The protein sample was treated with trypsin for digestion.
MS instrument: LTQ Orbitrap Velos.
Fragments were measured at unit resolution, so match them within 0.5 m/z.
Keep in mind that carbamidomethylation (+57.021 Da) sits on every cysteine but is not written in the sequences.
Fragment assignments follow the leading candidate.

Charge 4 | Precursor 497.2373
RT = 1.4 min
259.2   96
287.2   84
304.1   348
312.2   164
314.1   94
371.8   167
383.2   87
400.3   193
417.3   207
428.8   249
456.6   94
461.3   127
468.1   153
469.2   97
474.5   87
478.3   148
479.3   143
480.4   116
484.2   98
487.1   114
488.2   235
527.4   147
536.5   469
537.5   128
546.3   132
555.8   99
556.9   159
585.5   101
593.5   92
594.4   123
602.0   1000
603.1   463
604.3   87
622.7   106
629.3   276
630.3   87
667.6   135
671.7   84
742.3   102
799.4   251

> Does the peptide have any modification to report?
Yes, it carries dioxidation on W8.

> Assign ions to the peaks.
y2 at 304.1, y3 at 417.3, y4 at 488.2, y7 at 799.4, b5 at 629.3, b6 at 742.3, b6^2 at 371.8, b7^2 at 428.8, b9^2 at 594.4, y2-NH3 at 287.2, y7^2 or y3-NH3 at 400.3, b5 M+1 at 630.3

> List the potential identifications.
HNDFDLNW[Dioxidation]IPVDAIER
Chance of being right: 90%
Also possible: none

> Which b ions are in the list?
b5, b6, b7 and b9.

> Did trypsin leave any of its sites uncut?
There are none.

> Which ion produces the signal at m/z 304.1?
The ion at m/z 304.1 is y2, corresponding to the last 2 residues (ER), charge 1+.